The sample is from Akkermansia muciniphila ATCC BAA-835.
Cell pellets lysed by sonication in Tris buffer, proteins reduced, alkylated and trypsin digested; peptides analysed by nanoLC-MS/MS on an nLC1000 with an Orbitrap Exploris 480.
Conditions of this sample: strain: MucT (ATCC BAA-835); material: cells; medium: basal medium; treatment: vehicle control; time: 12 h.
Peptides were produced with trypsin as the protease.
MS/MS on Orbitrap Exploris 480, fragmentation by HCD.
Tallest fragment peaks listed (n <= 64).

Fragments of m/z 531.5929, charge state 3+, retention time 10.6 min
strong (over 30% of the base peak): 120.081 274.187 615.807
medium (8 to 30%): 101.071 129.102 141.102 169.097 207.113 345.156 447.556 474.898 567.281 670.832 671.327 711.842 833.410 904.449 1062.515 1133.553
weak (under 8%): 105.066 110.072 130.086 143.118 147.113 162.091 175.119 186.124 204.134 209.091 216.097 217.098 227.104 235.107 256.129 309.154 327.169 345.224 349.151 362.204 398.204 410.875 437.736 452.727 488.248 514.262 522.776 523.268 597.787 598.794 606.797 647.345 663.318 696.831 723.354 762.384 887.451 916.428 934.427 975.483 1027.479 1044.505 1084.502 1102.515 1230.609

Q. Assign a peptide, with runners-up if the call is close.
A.
#1 FSQPASAAADRESAGK	secure, 99%

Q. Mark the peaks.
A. immonium Q = 101.071, immonium F = 120.081, y1-H2O = 129.102, y1-NH3 = 130.086, internal PA-CO = 141.102, y1 = 147.113, internal PA = 169.097, y2-H2O = 186.124, y2 = 204.134, a2 = 207.113, internal SQ = 216.097, b2-H2O = 217.098, b2 = 235.107, internal PAS = 256.129, internal PASA = 327.169, b3-H2O = 345.156, y4 = 362.204, internal PASAA = 398.204, y13(3+) = 410.875, y9(2+) = 452.727, y10(2+) = 488.248, y12(2+) = 567.281, y13-H2O(2+) = 606.797, y13(2+) = 615.807, y6 = 647.345, y14-H2O(2+) = 670.832, y15(2+) = 723.354, y8 = 833.410, y9 = 904.449, y10 = 975.483, y11-H2O = 1044.505, y11 = 1062.515, b11 = 1102.515, y12 = 1133.553, y13 = 1230.609